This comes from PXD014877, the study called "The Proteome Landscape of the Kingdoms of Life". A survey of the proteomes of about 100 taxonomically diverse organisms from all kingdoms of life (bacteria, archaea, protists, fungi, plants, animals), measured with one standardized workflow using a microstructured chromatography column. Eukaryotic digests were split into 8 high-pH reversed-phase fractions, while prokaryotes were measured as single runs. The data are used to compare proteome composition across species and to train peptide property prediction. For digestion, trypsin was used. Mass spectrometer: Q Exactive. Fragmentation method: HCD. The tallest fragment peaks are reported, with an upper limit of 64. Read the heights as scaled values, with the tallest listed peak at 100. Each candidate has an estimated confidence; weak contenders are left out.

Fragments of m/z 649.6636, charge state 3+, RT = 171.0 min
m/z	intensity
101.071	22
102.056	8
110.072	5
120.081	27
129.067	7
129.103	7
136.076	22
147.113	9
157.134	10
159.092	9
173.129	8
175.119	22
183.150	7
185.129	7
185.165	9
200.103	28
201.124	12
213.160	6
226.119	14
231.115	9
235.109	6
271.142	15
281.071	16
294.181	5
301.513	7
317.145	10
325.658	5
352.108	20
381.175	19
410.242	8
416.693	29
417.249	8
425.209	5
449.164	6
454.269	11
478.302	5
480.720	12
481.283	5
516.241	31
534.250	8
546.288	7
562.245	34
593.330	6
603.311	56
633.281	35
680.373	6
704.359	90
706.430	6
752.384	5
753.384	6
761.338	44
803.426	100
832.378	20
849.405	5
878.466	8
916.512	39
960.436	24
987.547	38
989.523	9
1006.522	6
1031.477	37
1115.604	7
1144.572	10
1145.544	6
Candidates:
1. C(pyrocam)HAPLAQAQAIVTGELER, probability 0.75
Interpreted peaks: 101.071 = Imm-Q | 102.056 = Imm-E | 110.072 = Imm-H | 157.134 = int LA-28 | 173.129 = int VT-28 | 175.119 = y1 | 185.129 = int LA | 185.165 = int IV-28 | 200.103 = int AQ | 201.124 = int VT | 213.160 = int IV | 271.142 = int AQA | 281.071 = b2 | 317.145 = b6^2 | 352.108 = b3 | 381.175 = b7^2 | 410.242 = int PLAQ | 416.693 = b8^2 | 417.249 = y3 | 449.164 = b4 | 480.720 = b9^2 | 516.241 = b10^2 | 534.250 = a5 | 546.288 = y4 | 562.245 = b5 | 603.311 = y5 | 633.281 = b6 | 704.359 = y6 | 761.338 = b7 | 803.426 = y7 | 832.378 = b8 | 916.512 = y8 | 960.436 = b9 | 987.547 = y9 | 1031.477 = b10 | 1115.604 = y10